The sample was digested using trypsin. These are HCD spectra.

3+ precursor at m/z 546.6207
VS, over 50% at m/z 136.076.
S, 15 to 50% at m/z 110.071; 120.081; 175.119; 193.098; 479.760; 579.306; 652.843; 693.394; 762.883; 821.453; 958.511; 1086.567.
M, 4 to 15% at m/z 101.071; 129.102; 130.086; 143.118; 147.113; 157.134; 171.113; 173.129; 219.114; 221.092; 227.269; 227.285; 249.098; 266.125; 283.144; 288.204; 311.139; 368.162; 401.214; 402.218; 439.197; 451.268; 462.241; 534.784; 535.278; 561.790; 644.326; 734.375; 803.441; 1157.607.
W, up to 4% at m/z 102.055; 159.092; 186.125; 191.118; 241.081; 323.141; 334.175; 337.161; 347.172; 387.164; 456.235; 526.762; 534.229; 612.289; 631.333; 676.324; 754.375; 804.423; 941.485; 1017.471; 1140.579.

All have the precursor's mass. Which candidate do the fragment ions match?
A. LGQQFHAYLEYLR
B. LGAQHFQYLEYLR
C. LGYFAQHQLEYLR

Candidate C, LGYFAQHQLEYLR.

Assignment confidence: 99%
Assigned peaks: 101.071 = imm(Q), 102.055 = imm(E), 110.071 = imm(H), 120.081 = imm(F), 136.076 = imm(Y), 143.118 = a2, 171.113 = b2, 175.119 = y1, 191.118 = internal-FA-CO, 193.098 = internal-GY-CO, 219.114 = internal-FA, 221.092 = internal-GY, 266.125 = internal-QH, 283.144 = internal-YF-CO, 288.204 = y2, 311.139 = internal-YF, 334.175 = b3, 337.161 = internal-AQH, 347.172 = internal-FAQ, 368.162 = internal-GYF, 439.197 = internal-GYFA, 451.268 = y3, 479.760 = y7^2, 534.784 = y8-H2O^2, 535.278 = y8-NH3^2, 579.306 = y9^2, 644.326 = y10-NH3^2, 652.843 = y10^2, 693.394 = y5, 734.375 = y11^2, 754.375 = y12-NH3^2, 762.883 = y12^2, 803.441 = y6-H2O, 804.423 = y6-NH3, 821.453 = y6, 941.485 = y7-NH3, 958.511 = y7, 1086.567 = y8, 1140.579 = y9-NH3, 1157.607 = y9